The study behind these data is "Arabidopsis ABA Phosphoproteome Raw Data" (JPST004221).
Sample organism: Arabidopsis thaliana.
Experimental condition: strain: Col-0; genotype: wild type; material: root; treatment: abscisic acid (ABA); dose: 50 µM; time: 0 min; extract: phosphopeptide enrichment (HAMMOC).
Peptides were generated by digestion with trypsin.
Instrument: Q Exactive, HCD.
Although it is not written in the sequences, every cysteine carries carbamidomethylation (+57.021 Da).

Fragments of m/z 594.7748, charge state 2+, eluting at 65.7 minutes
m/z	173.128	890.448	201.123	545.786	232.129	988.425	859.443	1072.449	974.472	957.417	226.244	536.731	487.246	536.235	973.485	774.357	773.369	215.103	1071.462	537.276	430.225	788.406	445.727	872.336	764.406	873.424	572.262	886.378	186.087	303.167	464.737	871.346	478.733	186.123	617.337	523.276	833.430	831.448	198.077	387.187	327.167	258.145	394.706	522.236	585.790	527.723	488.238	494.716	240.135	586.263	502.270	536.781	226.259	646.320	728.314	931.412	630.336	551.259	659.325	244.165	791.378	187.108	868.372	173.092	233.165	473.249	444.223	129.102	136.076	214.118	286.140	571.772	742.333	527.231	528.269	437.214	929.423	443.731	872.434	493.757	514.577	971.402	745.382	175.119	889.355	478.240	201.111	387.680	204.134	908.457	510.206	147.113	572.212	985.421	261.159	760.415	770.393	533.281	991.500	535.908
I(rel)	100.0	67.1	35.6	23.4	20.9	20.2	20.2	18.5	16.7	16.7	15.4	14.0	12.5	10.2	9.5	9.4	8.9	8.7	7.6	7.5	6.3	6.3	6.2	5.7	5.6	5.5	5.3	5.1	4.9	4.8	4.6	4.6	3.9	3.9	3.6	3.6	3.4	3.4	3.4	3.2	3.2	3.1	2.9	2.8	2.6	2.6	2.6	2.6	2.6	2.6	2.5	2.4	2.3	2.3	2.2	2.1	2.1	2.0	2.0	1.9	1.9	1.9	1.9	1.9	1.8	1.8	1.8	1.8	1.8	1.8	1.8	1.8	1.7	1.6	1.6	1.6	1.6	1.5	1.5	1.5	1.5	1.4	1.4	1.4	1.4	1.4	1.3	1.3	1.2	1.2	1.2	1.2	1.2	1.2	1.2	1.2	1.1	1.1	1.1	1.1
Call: SLGS[Phospho]FRSAANV, very high
Mods: phosphorylation on S4 | Elemental formula: C47H78N15O19P | Matched intensity: 68% | Bonds covered: 9 of 10 | Order not fixed by the main ion series: S7-A8
Ions assigned: 232.13 is y2; 303.17 is y3; 617.34 is y6; 764.41 is y7; 931.41 is y8; 988.43 is y9; 494.72 is y9++; 551.26 is y10++; 201.12 is b2; 258.15 is b3; 572.21 is b5; 728.31 is b6; 886.38 is b8; 957.42 is b9; 1071.46 is b10; 536.24 is b10++; 214.12 is y2-H2O; 215.10 is y2-NH3; 286.14 is y3-NH3; 833.43 is y8-H3PO4; 890.45 is y9-H3PO4; 971.40 is y9-NH3; 445.73 is y9-H3PO4++; 502.27 is y10-H3PO4++; 240.14 is b3-H2O; 327.17 is b4-H3PO4; 630.34 is b6-H3PO4; 788.41 is b8-H3PO4; 868.37 is b8-H2O; 394.71 is b8-H3PO4++; 859.44 is b9-H3PO4; 430.23 is b9-H3PO4++; 973.49 is b10-H3PO4; 487.25 is b10-H3PO4++; 527.23 is b10-H2O++; 527.72 is b10-NH3++; 173.13 is a2; 929.42 is a9; 545.79 is p-H3PO4++; 586.26 is p-NH3++; 186.09 is AN internal